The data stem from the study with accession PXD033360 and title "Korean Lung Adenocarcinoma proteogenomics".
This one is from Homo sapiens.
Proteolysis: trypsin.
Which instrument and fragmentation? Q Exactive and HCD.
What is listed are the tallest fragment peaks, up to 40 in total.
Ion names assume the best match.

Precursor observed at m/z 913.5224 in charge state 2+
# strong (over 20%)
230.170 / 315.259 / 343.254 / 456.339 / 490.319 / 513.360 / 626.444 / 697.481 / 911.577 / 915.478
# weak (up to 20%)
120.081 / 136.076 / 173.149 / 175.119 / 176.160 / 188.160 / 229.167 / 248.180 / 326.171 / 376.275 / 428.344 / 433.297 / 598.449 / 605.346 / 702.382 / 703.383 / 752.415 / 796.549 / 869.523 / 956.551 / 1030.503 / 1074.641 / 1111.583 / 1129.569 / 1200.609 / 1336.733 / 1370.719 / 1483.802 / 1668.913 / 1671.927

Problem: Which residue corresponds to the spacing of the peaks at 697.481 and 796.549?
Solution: A difference of 99.068 is observed; it matches valine (V), residue mass 99.068.

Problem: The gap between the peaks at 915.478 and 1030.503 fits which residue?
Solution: Observed difference: 115.025. Matching residue: aspartate (D). Residue mass: 115.027.

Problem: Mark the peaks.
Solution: 120.081 (imm. F); 136.076 (imm. Y); 230.170 (whole tag); 315.259 (a(1)); 343.254 (b(1)); 376.275 (y(1)); 428.344 (a(2)); 433.297 (y(2)); 456.339 (b(2)); 490.319 (y(3)); 513.360 (b(3)); 598.449 (a(4)); 605.346 (y(4)); 626.444 (b(4)); 697.481 (b(5)); 752.415 (y(5)); 796.549 (b(6)); 911.577 (b(7)); 915.478 (y(6)); 1030.503 (y(7)); 1074.641 (b(8)); 1129.569 (y(8)); 1200.609 (y(9)); 1336.733 (b(10)); 1370.719 (y(11)); 1483.802 (y(12))

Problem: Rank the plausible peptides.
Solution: (tmt)-LIGLAVDYFDGGK(tmt) - 99%

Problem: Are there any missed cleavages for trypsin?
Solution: None were missed.